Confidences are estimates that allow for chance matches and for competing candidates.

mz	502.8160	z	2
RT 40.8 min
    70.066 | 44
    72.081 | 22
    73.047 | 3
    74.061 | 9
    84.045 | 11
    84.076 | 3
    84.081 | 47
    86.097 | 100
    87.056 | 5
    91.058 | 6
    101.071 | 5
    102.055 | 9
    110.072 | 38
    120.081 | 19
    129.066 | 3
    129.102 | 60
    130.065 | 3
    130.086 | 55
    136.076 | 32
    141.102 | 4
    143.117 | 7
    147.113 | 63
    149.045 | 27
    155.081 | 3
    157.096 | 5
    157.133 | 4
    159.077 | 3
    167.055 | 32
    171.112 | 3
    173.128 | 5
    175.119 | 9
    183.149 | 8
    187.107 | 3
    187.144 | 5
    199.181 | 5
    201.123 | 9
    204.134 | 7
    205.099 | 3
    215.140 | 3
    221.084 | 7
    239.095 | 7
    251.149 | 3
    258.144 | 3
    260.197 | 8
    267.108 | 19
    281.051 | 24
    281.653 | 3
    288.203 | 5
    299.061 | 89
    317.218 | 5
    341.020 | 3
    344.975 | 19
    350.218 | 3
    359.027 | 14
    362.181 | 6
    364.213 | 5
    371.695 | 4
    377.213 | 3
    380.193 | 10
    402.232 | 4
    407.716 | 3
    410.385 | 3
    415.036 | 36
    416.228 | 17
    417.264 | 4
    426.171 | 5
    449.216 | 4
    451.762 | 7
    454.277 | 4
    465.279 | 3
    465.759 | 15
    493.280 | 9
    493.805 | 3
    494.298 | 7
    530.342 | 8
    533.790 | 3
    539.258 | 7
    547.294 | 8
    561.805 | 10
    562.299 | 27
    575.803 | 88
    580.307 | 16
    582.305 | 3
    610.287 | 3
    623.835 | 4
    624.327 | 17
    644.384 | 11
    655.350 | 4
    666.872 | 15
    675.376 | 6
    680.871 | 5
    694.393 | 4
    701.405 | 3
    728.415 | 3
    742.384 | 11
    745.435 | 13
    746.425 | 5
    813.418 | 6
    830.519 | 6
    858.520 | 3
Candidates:
- RFLINTIK [good]
PTMs: none
Explained intensity: 32%
Backbone bonds with an ion: 5 of 7
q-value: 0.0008
Protein's organism: Mus musculus
Order not shown by the fragments: R1-L3
What each peak is:
m/z 74.061: imm. T
m/z 84.081: imm. K-NH3
m/z 86.097: imm. L/I
m/z 87.056: imm. N
m/z 120.081: imm. F
m/z 129.102: y1-H2O
m/z 130.086: y1-NH3
m/z 147.113: y1
m/z 260.197: y2
m/z 364.213: b6-H2O 2+
m/z 417.264: b3
m/z 493.805: prec-H2O 2+
m/z 494.298: prec-NH3 2+
m/z 530.342: b4
m/z 644.384: b5
m/z 728.415: b6-NH3
m/z 745.435: b6
m/z 830.519: y7-H2O
m/z 858.520: b7
Likely co-fragmented peptide: HELLSLASSNHLGK (3+, m/z 502.61): y2 204.134, b2 267.108, y3 317.218, b3 380.193, y4 454.277, b4 493.280, b5 580.307, y6 655.350, y7 742.384, y8 813.418

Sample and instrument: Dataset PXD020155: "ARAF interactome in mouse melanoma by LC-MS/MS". The biological material was derived from Mus musculus. Recorded for this sample: strain: NRAS-mutated mouse melanoma cells; material: cultured melanoma cells; medium: HAM F-12 with 10% fetal bovine serum; extract: anti-ARAF immunoprecipitation, on-bead tryptic digest. Proteins were digested with trypsin. Acquisition details: instrument Q Exactive HF-X, fragmentation HCD.